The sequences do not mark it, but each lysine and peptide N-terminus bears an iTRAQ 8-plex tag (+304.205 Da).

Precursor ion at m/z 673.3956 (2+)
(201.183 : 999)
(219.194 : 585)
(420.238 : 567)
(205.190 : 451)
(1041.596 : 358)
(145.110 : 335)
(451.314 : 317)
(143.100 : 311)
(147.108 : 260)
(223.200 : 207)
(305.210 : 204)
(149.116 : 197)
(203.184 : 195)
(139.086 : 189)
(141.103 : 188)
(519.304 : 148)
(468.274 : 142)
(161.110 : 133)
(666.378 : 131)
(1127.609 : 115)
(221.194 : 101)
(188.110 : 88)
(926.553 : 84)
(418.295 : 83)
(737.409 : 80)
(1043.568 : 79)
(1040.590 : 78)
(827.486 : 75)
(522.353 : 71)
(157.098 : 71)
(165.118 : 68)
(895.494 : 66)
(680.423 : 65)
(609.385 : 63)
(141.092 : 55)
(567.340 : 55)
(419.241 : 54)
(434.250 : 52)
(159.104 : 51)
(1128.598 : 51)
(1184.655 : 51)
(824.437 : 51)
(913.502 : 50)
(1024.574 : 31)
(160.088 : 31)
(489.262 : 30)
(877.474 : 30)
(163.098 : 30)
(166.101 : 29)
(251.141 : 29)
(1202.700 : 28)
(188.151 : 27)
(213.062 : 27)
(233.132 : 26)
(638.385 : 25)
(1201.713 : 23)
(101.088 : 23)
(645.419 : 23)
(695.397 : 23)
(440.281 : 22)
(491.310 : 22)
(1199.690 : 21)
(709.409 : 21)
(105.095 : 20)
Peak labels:
420.238 → b1
451.314 → y1
305.210 → whole tag
519.304 → b2
666.378 → b3
926.553 → y6
737.409 → b4
827.486 → y5
522.353 → y2
895.494 → b6
680.423 → y4
609.385 → y3
824.437 → b5
877.474 → b6-H2O
638.385 → a3
491.310 → a2
Potential peptides: {"DVFASAK": "90%"}
Modified residues: only the fixed ones
Calculated mass: 1344.7863 Da
Mass error: -7.1 ppm
Share of listed intensity explained: 25%
Bonds covered: 6 of 6
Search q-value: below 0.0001
Observed mass: 1344.777 Da
Stretches of unproven order: none

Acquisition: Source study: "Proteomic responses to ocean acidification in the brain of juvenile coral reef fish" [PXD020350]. Species of origin: Acanthochromis polyacanthus. Experimental condition: material: whole brain; time: juvenile, 5 weeks old; extract: protein, tryptic peptides, SCX fractionated; mixed channels: control and elevated CO2 (short-term, long-term, inter-generational) for sensitive and tolerant parental phenotypes. Protein cleavage by trypsin. Spectrometer: Q Exactive HF.